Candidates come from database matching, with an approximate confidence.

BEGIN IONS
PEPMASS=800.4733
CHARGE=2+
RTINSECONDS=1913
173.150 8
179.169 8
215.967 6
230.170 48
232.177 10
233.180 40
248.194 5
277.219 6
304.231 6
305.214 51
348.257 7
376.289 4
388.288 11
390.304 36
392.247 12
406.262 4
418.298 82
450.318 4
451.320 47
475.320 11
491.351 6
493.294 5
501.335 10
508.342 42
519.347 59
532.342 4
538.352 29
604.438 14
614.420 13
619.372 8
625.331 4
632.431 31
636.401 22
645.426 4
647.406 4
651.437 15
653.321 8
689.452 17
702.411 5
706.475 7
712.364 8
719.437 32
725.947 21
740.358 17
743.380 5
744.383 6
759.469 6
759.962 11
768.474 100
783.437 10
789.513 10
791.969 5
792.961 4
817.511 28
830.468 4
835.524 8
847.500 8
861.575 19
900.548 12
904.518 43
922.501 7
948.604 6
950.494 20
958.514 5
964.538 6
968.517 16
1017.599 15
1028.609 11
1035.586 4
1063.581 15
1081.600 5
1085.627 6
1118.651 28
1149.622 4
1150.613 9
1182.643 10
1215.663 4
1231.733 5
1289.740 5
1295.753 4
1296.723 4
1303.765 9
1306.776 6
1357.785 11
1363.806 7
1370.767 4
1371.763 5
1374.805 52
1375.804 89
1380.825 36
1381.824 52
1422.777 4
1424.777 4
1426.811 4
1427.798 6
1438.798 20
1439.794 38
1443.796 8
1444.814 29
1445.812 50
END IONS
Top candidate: (+304.21)-LTIGQM(+15.99)QGK(+304.21) (near certain, 99%)
Elemental formula: C57[13C]14H124N14[15N]4O20S | Precursor mass error: +0.6 ppm | Matched intensity: 46% | Bond coverage: 8 of 8 | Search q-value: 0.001 | Source protein: Protein phosphatase methylesterase 1 (PPME1, Q9Y570) | Residues: 330-338 | Protein's organism: Homo sapiens | Order taken from the database: none
What each peak is: 305.214 (cleaved tag), 390.304 (a1), 418.298 (b1), 451.320 (y1), 491.351 (a2), 501.335 (b2-18), 508.342 (y2), 519.347 (b2), 604.438 (a3), 614.420 (b3-18), 619.372 (y3-17), 632.431 (b3), 636.401 (y3), 689.452 (b4), 719.437 (y4-64), 768.474 (p-64^2), 783.437 (y4), 789.513 (a5), 817.511 (b5), 847.500 (y5-64), 900.548 (b6-64), 904.518 (y6-64), 964.538 (b6), 968.517 (y6), 1017.599 (y7-64), 1028.609 (b7-64), 1081.600 (y7), 1085.627 (b8-64), 1118.651 (y8-64), 1149.622 (b8), 1182.643 (y8)

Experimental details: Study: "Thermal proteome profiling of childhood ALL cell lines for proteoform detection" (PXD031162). Origin (species): Homo sapiens. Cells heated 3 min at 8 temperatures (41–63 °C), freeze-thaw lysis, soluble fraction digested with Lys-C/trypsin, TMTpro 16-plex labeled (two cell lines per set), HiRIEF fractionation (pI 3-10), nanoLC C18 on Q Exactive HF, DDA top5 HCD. The digesting enzyme was trypsin. Spectra from Q Exactive HF, fragmentation method HCD.